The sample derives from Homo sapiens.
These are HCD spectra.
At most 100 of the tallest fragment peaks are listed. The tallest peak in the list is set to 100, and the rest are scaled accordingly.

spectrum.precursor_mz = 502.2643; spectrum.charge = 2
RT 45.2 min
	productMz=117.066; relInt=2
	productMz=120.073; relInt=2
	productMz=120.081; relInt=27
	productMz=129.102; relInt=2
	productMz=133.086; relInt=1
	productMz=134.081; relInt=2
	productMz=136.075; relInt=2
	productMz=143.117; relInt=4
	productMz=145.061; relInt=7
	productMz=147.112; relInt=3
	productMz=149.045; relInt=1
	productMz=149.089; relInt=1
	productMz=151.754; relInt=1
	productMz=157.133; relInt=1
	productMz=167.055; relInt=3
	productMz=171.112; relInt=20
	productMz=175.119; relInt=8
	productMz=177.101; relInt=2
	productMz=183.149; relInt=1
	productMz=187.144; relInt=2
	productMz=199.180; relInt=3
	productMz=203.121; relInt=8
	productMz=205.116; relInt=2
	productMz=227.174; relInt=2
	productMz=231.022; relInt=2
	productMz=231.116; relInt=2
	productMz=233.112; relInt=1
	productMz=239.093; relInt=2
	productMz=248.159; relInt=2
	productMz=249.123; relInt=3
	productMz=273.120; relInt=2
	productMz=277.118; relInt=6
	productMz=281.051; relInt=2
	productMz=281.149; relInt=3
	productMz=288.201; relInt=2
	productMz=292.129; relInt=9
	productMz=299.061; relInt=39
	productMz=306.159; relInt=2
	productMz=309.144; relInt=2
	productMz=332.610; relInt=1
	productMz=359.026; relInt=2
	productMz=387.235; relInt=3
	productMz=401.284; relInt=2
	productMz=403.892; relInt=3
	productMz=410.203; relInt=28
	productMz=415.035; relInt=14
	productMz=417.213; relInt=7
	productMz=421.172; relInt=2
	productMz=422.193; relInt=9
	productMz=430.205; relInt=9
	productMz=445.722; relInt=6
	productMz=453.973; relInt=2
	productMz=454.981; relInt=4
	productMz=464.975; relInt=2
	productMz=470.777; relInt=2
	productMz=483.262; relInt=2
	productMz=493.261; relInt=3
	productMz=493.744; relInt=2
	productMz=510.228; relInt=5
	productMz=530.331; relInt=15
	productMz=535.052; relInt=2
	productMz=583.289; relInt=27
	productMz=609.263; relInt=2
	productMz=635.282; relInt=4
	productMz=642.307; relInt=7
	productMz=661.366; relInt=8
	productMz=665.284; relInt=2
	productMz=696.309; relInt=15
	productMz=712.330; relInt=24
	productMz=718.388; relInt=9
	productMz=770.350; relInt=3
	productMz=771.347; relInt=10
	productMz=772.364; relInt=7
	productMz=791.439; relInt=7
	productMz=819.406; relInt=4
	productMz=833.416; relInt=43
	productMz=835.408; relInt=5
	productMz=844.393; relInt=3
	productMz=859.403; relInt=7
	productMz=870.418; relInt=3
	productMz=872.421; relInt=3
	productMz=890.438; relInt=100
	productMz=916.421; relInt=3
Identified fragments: 175.119 is y1 | 288.201 is y2 | 401.284 is y3 | 530.331 is y4 | 661.366 is y5 | 718.388 is y6 | 833.416 is y7 | 417.213 is y7 2+ | 890.438 is y8 | 445.722 is y8 2+ | 171.112 is b2 | 872.421 is y8-H2O | 143.117 is a2 | 493.261 is precursor-H2O 2+ | 493.744 is precursor-NH3 2+
Best candidate: IGN[Deamidated]GMELLR [99%]
Explained intensity: 38%
Bond coverage: 8 of 8
Source protein: Mechanosensitive cation channel TMEM63A (TMEM63A, O94886)
Protein's organism: Homo sapiens
Precursor neutral mass: 1002.514 Da
Stretches of unproven order: none